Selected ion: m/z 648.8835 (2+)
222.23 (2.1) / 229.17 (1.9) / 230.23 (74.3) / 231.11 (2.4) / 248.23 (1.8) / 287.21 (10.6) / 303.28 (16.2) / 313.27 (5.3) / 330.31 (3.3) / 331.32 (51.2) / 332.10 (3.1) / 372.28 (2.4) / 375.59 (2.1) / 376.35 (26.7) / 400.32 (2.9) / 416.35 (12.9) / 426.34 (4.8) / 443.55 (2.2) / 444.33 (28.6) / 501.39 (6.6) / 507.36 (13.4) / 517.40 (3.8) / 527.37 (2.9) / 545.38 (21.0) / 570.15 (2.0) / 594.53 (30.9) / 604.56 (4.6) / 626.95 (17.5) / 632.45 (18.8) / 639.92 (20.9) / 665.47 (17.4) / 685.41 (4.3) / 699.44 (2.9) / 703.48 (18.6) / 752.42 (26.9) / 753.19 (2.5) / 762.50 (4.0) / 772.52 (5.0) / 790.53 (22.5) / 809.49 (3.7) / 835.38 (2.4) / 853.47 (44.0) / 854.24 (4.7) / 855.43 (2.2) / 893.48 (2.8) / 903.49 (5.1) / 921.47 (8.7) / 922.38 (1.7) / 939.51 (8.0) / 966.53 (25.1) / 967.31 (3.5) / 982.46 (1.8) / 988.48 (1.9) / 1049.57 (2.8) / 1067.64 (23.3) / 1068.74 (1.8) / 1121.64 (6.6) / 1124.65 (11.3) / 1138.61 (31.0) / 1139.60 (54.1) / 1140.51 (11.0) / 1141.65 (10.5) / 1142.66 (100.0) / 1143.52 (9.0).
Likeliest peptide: (+229.16)-TITSASMK(+229.16) (0.99)
Modified residues: a TMT 6/10/11-plex tag on the N-terminus and a TMT 6/10/11-plex tag on K8 | Chemical formula: C50[13C]8H103N11[15N]2O17S | Explained intensity: 50% | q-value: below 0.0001 | Residues the ladder does not order: none
Fragment assignments: 303.28 a1 | 331.32 b1 | 376.35 y1 | 416.35 a2 | 426.34 b2-H2O | 444.33 b2 | 507.36 y2 | 517.40 a3 | 527.37 b3-H2O | 545.38 b3 | 594.53 y3 | 632.45 b4 | 639.92 precursor-H2O++ | 665.47 y4 | 685.41 b5-H2O | 703.48 b5 | 752.42 y5 | 762.50 a6 | 772.52 b6-H2O | 790.53 b6 | 853.47 y6 | 903.49 b7-H2O | 921.47 b7 | 922.38 b7 isotope | 966.53 y7

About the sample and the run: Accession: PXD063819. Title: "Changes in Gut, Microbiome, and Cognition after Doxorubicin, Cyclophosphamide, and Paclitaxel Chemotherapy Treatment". Species of origin: Mus musculus. Digestion: trypsin. MS instrument: Orbitrap Eclipse. Fragments were measured at unit resolution, so match them within 0.5 m/z.